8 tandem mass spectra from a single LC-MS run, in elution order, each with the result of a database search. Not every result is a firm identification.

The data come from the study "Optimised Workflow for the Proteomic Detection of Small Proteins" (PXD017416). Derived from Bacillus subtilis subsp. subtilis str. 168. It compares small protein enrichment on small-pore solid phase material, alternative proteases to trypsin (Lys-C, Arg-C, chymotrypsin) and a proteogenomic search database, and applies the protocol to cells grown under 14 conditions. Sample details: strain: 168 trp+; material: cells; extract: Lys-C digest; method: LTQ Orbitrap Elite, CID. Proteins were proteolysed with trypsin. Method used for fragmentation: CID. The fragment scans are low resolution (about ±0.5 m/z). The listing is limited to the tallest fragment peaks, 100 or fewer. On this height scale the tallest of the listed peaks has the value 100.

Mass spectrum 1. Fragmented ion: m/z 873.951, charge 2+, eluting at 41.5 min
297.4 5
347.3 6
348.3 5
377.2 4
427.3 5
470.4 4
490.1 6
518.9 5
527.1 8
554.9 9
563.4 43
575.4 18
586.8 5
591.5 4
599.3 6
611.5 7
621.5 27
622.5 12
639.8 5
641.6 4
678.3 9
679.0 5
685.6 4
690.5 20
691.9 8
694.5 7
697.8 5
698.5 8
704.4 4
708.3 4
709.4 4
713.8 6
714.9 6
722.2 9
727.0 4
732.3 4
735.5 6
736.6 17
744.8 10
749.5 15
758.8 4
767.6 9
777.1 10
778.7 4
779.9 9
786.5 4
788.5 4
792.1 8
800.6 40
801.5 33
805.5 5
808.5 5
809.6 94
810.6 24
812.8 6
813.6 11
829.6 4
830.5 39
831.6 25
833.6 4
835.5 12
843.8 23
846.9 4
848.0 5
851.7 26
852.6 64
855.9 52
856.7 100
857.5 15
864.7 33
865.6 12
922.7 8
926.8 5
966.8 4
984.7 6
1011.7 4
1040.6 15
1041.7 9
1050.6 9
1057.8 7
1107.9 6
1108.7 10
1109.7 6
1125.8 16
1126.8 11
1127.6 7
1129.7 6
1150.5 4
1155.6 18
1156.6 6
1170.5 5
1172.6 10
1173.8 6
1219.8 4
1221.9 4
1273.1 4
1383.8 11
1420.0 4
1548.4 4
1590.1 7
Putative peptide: [Carbamyl]-RINSNSKVDDVELSK [20%]; RINSNSK[Carbamyl]VDDVELSK [5%]
Same sequence; the site is what is uncertain.
Precursor neutral mass: 1745.887 Da
Peaks accounted for under the best match: 347.3: y3, 427.3: b3, 575.4: y5, 611.5: b5-NH3, 690.5: y6, 698.5: b6-NH3, 788.5: y7-NH3, 805.5: y7, 843.8: b7, 864.7: precursor-H2O++, 1040.6: b9-NH3, 1041.7: b9-NH3 M+1, 1057.8: b9, 1155.6: b10-NH3, 1156.6: b10-NH3 M+1, 1172.6: b10, 1383.8: b12-NH3

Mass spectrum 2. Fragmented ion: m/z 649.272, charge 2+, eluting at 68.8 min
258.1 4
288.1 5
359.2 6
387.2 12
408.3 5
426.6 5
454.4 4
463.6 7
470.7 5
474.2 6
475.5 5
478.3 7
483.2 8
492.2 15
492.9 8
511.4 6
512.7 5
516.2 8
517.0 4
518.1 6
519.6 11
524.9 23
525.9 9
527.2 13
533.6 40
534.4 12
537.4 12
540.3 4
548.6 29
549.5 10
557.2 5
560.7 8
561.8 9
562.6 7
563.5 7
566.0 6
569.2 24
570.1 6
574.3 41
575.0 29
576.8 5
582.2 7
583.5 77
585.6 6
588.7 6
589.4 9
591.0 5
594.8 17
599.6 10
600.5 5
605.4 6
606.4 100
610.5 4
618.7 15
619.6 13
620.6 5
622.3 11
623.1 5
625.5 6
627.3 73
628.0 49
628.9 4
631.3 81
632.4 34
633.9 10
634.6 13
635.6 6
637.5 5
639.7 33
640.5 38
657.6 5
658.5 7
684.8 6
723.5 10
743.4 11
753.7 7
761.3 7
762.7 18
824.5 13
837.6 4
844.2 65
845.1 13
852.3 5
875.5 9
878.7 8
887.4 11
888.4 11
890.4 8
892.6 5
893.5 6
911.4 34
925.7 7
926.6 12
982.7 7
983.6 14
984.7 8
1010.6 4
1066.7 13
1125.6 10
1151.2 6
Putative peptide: [Carbamyl]-EDVSTWEC[Carbamidomethyl]TK [35%]
Precursor neutral mass: 1296.529 Da
Peaks accounted for: 288.1: b2, 359.2: a3, 387.2: b3, 408.3: y3, 474.2: b4, 537.4: y4, 557.2: b5-H2O, 640.5: precursor-H2O++, 723.5: y5, 743.4: b6-H2O, 761.3: b6, 824.5: y6, 890.4: b7, 911.4: y7, 1125.6: y9

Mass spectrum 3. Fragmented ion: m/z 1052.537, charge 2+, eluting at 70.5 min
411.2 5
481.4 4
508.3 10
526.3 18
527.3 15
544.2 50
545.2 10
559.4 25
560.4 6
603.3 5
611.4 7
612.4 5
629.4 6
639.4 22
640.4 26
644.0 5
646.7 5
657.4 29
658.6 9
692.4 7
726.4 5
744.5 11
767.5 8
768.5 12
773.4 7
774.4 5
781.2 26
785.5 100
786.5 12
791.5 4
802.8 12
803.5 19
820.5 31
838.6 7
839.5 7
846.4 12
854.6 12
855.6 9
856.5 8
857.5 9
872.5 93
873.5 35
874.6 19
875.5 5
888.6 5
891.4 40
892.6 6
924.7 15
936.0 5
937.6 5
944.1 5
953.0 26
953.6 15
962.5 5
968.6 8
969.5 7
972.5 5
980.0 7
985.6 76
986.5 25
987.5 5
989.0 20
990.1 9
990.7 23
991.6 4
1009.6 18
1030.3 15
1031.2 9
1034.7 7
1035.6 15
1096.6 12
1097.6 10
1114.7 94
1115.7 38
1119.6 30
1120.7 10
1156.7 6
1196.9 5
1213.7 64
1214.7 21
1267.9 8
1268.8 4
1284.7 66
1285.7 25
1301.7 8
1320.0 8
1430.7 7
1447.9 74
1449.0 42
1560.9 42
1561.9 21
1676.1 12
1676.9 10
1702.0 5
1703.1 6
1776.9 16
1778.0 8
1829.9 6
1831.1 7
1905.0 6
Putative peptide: no peptide assigned
Precursor neutral mass: 2103.059 Da

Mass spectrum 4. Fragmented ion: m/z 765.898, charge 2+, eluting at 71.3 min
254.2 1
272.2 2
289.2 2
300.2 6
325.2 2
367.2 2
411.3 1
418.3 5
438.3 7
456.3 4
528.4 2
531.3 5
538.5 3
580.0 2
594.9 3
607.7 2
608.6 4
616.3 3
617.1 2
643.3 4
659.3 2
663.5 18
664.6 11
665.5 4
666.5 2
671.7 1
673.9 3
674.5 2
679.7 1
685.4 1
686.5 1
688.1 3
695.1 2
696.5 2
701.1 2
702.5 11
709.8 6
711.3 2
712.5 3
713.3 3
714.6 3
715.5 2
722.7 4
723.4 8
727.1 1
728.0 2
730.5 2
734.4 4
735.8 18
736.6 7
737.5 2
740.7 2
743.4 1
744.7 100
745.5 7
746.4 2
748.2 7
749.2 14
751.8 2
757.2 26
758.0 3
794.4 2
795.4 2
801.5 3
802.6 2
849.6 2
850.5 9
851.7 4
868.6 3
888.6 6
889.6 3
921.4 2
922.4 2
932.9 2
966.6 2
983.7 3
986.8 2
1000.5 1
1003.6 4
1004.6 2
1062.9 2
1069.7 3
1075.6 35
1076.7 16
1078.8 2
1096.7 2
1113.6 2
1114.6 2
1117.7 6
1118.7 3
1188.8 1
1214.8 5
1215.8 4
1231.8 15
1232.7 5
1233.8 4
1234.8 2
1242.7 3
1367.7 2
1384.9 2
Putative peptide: LWNNDSVK[Carbamyl]IEAAK [90%]
Formula: C67H107N19O22
Calculated mass: 1529.7838 Da
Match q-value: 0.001
Precursor neutral mass: 1529.781 Da
Peaks accounted for: 289.2: y3, 300.2: b2, 418.3: y4, 528.4: b4, 531.3: y5, 616.3: y11++, 643.3: b5, 702.5: y6, 713.3: b6-NH3, 757.2: precursor-H2O++, 801.5: y7, 888.6: y8, 889.6: y8 M+1, 1000.5: b8, 1003.6: y9, 1004.6: y9 M+1, 1113.6: b9, 1114.6: b9 M+1, 1117.7: y10, 1118.7: y10 M+1, 1231.8: y11, 1232.7: y11 M+1, 1242.7: b10

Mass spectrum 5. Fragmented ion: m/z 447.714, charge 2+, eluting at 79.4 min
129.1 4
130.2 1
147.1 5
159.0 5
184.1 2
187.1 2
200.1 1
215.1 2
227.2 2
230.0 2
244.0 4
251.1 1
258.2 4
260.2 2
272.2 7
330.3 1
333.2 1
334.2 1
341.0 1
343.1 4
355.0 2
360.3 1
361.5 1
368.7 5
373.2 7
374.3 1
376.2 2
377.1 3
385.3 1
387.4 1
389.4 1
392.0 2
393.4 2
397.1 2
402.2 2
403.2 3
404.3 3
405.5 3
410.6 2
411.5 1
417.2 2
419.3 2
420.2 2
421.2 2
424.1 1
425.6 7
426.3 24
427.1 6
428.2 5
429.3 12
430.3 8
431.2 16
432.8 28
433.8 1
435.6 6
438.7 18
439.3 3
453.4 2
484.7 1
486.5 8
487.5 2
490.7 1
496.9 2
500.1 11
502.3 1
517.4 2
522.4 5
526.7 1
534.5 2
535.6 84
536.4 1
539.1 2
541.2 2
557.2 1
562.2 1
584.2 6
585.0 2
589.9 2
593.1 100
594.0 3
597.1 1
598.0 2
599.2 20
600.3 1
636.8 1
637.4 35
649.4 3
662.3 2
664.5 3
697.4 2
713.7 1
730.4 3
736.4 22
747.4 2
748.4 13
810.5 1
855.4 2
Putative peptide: [Carbamyl]-DVDEFVK [85%]
Formula: C39H59N9O15
Calculated mass: 893.4131 Da
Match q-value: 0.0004
Precursor neutral mass: 893.413 Da
Peaks accounted for: 147.1: y1, 159.0: b1, 258.2: b2, 373.2: b3, 374.3: b3 M+1, 393.4: y3, 438.7: precursor-H2O++, 522.4: y4, 637.4: y5, 649.4: b5, 730.4: b6-H2O, 736.4: y6, 748.4: b6

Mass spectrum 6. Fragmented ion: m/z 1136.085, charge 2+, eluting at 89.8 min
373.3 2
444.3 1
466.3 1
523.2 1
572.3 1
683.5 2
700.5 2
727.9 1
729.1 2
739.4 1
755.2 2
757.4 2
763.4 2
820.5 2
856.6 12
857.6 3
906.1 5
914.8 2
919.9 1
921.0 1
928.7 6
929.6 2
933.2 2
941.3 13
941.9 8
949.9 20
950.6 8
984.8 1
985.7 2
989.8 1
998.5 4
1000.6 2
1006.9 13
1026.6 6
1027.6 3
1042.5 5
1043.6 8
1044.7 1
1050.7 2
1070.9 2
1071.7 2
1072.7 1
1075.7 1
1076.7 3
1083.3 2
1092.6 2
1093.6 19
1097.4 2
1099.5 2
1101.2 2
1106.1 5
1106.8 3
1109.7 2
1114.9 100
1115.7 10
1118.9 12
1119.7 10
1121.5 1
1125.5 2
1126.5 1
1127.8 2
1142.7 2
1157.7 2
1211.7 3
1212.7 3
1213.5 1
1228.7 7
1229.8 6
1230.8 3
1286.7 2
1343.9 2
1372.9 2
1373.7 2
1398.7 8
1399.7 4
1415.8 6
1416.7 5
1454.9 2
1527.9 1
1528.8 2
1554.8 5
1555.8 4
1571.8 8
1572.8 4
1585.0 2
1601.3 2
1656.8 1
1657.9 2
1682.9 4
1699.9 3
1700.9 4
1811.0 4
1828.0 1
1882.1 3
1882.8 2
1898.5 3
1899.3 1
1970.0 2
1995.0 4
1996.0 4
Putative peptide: [Carbamyl]-SENPSITRDVSGEGVQQALLK [80%]
Precursor neutral mass: 2270.155 Da
Peaks accounted for: 856.6: y8, 928.7: b8, 929.6: b8 M+1, 949.9: y18++, 1006.9: y19++ or b19++, 1026.6: b9-NH3, 1027.6: b9-NH3 M+1, 1043.6: b9, 1044.7: b9 M+1, 1142.7: b10, 1212.7: b11-NH3, 1213.5: b11-NH3 M+1, 1228.7: y12, 1286.7: b12, 1343.9: y13, 1398.7: b13-NH3, 1399.7: b13-NH3 M+1, 1415.8: b13, 1416.7: b13 M+1, 1554.8: b15-NH3, 1555.8: b15-NH3 M+1, 1571.8: b15, 1572.8: b15 M+1, 1682.9: b16-NH3, 1699.9: b16, 1700.9: b16 M+1, 1811.0: b17-NH3, 1882.1: b18-NH3

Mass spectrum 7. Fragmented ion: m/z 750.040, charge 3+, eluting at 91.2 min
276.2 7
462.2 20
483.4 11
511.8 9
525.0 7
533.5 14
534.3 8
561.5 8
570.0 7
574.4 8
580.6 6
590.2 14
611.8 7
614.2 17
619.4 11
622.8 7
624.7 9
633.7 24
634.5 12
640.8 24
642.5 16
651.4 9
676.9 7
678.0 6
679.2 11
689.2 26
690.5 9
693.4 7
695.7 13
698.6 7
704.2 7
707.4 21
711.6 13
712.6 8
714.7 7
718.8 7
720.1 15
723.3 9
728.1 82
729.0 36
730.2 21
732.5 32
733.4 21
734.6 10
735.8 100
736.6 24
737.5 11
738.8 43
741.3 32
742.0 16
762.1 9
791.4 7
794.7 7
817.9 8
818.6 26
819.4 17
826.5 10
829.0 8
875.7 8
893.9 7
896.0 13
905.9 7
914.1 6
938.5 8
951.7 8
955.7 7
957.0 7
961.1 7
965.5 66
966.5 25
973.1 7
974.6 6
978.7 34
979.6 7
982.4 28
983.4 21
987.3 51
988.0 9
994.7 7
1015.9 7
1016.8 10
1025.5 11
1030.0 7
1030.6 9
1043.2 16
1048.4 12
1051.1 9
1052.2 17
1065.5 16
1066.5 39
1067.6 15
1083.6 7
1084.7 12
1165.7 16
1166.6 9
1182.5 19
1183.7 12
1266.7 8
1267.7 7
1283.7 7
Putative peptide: [Carbamyl]-GVEERPDGVTVTFEVKGEEK [80%]
Precursor neutral mass: 2247.098 Da
Peaks accounted for: 276.2: y2, 462.2: y4, 483.4: y8++, 590.2: y5, 614.2: b5, 642.5: b12++, 689.2: y6, 817.9: y15++, 893.9: b16++, 896.0: y16++, 965.5: y8, 966.5: y8 M+1, 982.4: b9, 983.4: b9 M+1, 987.3: b18++, 1025.5: y18++, 1065.5: b10-H2O or y19-H2O++, 1066.5: y9, 1067.6: y9 M+1, 1083.6: b10, 1165.7: y10, 1166.6: y10 M+1, 1182.5: b11, 1183.7: b11 M+1, 1266.7: y11, 1267.7: y11 M+1, 1283.7: b12

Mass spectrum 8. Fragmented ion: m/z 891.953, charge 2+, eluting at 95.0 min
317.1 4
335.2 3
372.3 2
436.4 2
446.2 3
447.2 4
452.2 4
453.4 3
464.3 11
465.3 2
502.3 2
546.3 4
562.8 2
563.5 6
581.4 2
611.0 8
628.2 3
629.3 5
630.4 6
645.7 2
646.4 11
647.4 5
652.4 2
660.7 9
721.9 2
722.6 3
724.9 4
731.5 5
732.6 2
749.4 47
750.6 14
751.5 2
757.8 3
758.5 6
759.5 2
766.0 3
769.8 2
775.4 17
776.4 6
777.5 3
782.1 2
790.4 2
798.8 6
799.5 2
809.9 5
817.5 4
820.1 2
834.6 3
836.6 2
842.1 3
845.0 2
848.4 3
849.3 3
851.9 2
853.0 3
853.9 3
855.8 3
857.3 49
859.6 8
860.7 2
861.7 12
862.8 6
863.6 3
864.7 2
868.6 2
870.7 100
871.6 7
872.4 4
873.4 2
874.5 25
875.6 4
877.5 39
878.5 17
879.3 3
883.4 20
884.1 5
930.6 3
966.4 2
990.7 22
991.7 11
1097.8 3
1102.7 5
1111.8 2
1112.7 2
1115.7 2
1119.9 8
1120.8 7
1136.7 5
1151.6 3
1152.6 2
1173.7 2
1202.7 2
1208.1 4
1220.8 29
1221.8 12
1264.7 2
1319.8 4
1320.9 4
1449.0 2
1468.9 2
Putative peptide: [Carbamyl]-GSFEVTEIKPAEGFTK [75%]
Precursor neutral mass: 1781.891 Da
Peaks accounted for: 335.2: b3, 446.2: b4-H2O, 464.3: b4, 465.3: b4 M+1, 581.4: y5, 611.0: y11++, 646.4: b6-H2O, 652.4: y6, 660.7: y12++, 731.5: y7-H2O, 732.6: y7-H2O M+1, 749.4: y7, 750.6: y7 M+1, 775.4: b7-H2O, 842.1: y15++, 859.6: y8-H2O, 860.7: y8-H2O M+1, 877.5: y8, 878.5: y8 M+1, 883.4: precursor-H2O++, 990.7: y9, 991.7: y9 M+1, 1102.7: y10-NH3, 1119.9: y10, 1120.8: y10 M+1, 1220.8: y11, 1221.8: y11 M+1, 1319.8: y12, 1320.9: y12 M+1